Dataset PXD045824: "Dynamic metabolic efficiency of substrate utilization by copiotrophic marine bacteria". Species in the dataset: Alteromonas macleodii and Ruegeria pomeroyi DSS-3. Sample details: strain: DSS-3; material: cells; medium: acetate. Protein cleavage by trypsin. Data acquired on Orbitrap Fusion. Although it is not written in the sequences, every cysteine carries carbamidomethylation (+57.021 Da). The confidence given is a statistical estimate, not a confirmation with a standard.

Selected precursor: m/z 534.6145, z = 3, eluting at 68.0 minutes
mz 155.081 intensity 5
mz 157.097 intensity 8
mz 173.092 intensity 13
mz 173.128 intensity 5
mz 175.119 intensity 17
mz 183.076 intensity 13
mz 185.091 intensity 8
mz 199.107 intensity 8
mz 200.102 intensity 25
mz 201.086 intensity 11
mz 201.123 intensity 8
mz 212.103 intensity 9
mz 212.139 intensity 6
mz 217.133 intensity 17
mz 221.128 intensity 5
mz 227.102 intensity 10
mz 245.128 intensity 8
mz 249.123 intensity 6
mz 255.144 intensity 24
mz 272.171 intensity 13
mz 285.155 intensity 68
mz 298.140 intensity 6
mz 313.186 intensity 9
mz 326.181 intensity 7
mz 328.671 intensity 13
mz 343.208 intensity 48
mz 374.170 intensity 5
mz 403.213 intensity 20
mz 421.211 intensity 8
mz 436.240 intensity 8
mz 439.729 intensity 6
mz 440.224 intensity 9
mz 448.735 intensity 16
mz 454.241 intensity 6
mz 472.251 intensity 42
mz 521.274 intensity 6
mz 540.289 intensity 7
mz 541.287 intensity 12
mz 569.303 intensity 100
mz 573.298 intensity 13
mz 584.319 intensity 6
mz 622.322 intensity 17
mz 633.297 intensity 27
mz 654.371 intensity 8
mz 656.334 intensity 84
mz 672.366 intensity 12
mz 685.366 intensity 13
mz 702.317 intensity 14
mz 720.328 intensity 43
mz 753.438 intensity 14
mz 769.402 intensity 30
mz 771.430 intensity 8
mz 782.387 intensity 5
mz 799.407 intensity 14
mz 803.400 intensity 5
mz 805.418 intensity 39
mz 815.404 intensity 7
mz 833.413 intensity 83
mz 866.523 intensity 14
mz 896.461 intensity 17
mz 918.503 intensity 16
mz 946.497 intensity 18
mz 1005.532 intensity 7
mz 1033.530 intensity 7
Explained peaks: {"175.119": "y1", "272.171": "y2", "343.208": "y3", "472.251": "y4", "569.303": "y5", "285.155": "y5 2+", "656.334": "y6", "328.671": "y6 2+", "633.297": "b5", "720.328": "b6", "833.413": "b7", "946.497": "b8", "1033.530": "b9", "255.144": "y2-NH3", "326.181": "y3-NH3", "454.241": "y4-H2O", "702.317": "b6-H2O", "815.404": "b7-H2O", "805.418": "a7", "918.503": "a8", "1005.532": "a9", "157.097": "SP-CO internal", "173.092": "EA-CO internal", "173.128": "SL-CO internal", "183.076": "EA-H2O internal", "185.091": "SP internal", "199.107": "PE-CO internal", "201.086": "EA internal", "201.123": "SL internal", "227.102": "PE internal", "298.140": "PEA internal"}
Candidates, best first:
* YTRPDSLISPEAPR (99%)
Mods: none; Chemical formula: C70H112N20O23; Theoretical neutral mass: 1600.8209 Da; Mass error: +0.5 ppm; Organism: Ruegeria pomeroyi; Order not fixed by the main ion series: Y1-D5